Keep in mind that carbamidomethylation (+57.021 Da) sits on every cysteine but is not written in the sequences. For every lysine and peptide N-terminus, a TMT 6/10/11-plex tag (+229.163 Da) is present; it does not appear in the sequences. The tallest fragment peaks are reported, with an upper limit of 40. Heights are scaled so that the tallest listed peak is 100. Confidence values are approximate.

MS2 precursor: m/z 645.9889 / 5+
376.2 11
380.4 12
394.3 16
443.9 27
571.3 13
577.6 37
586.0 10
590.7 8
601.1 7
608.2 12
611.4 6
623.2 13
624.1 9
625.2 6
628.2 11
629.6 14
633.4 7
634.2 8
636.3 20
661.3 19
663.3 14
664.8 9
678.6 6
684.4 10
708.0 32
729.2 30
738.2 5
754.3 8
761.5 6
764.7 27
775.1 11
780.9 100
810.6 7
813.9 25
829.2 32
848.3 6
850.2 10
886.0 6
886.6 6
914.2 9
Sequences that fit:
* IPHPLVPFDGPGLELHRPNLLLGLIIR (strong)
PTMs: only the fixed ones; Formula: C150[13C]4H250N39[15N]O35; Monoisotopic mass: 3224.9117 Da; Precursor mass error: -1.1 ppm; Explained intensity: 63%; Bonds covered: 11 of 26; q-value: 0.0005; Organism: Homo sapiens; Residues whose order the peaks leave open: I1-H3, P4-L5, P7-D9, G10-P11, H16-L21, G23-R27
Fragment annotation: 571.3 (y5), 684.4 (y6), 708.0 (y12^2), 764.7 (y13^2), 829.2 (y14^2), 914.2 (y16^2), 661.3 (y18^3), 780.9 (y21^3), 813.9 (y22^3), 577.6 (b3), 394.3 (b5^2), 886.6 (b6), 443.9 (b6^2), 729.2 (b12^2), 850.2 (b14^2)

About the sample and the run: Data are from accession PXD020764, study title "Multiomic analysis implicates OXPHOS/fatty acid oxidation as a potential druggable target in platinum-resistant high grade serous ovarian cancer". Sample species: Homo sapiens. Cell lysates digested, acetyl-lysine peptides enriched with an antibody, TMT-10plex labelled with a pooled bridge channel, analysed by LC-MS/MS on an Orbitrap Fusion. Sample conditions: material: cells; health: high grade serous ovarian cancer; extract: acetyl-lysine peptide enrichment (acetylome); multiplexed conditions: cell line pairs (platinum-sensitive and resistant), carboplatin 8 h, 24 h or vehicle, plus bridge channel. Digestion: trypsin. Mass spectrometer: Orbitrap Fusion. Fragmentation method: CID. Low-resolution MS/MS; allow 0.5 m/z on fragment masses.